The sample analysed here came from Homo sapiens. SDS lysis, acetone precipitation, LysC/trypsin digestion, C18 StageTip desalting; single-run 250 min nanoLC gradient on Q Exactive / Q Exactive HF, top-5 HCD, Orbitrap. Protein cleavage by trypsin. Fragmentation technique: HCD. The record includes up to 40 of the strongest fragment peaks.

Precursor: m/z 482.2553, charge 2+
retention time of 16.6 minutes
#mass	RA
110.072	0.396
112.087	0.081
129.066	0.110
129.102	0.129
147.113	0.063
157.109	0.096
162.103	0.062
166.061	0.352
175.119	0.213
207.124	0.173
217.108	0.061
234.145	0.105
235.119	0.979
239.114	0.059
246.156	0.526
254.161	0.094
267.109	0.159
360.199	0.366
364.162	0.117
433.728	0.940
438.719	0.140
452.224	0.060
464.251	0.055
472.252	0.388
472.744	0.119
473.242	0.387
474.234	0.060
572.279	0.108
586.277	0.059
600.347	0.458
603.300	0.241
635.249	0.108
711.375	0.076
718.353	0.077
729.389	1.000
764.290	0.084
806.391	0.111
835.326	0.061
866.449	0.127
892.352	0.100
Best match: PHEKPEAR
Certainty: high
Modified residues: none
Molecular formula: C41H66N14O13
Bond coverage: 6 of 7
Protein match: La-related protein 4 (LARP4, Q71RC2)
Protein positions: 664-671
Protein's organism: Homo sapiens
Observed mass: 962.496 Da
Residues whose order the peaks leave open: P5-E6
Ion assignments:
175.119,y1
246.156,y2
472.252,y4
600.347,y5
729.389,y6
866.449,y7
433.728,y7++
235.119,b2
364.162,b3
718.353,b6
157.109,y1-H2O
711.375,y6-H2O
217.108,b2-H2O
572.279,b5-NH3
207.124,a2
239.114,HE-CO internal
267.109,HE internal
110.072,imm H
112.087,imm R-NH3